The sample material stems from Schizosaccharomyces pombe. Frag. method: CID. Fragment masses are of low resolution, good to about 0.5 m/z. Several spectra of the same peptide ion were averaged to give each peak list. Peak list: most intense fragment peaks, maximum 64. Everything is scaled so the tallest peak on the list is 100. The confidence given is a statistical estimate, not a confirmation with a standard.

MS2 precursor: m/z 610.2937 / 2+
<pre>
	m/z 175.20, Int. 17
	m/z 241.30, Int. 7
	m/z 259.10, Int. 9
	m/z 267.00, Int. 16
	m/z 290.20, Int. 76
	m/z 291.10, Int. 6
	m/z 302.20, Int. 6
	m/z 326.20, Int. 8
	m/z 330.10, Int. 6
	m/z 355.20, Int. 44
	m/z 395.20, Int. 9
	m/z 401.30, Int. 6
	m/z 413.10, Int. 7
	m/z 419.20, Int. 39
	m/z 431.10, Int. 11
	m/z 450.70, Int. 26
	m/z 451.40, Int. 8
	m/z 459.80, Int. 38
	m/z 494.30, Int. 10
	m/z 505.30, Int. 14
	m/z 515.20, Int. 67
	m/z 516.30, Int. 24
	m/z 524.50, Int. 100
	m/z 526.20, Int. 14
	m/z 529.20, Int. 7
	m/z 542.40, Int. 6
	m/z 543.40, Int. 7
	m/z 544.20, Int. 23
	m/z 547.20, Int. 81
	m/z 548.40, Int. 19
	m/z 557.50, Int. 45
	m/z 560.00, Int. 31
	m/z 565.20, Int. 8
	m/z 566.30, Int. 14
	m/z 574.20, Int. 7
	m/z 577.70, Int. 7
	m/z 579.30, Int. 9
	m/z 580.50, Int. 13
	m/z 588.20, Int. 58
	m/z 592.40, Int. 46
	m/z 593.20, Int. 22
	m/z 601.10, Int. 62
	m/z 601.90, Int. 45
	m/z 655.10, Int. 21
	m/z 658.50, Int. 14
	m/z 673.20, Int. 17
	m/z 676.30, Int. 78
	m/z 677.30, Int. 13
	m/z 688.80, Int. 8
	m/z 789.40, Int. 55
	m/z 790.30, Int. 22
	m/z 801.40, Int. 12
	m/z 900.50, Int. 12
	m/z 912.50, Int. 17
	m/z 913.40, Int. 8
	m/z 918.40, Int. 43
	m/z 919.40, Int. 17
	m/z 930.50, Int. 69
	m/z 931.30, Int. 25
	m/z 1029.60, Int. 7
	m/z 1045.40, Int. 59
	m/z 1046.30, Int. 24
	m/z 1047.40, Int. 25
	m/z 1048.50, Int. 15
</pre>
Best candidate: TAEELEKEDR - very high, 99%
Modified residues: none; Elemental formula: C49H82N14O22; Monoisotopic mass: 1218.5728 Da; Explained intensity: 61%; Bonds covered: 9 of 9; Residues whose order the peaks leave open: none
Peaks accounted for: 524.50 y8^2, 547.20 y4, 676.30 y5, 290.20 y2, 930.50 b8, 601.10 prec-H2O^2, 1045.40 b9, 789.40 y6, 918.40 y7, 419.20 y3, 459.80 y7^2, 560.00 y9^2, 450.70 y7-H2O^2, 1047.40 y8, 1046.30 b9+i, 544.20 b5, 790.30 y6+i, 175.20 y1, 919.40 y7+i, 673.20 b6, 1048.50 y8+i, 526.20 b5-H2O, 677.30 y5+i, 801.40 b7, 431.10 b4, 395.20 y6^2, 413.10 b4-H2O, 529.20 y4-H2O, 302.20 b3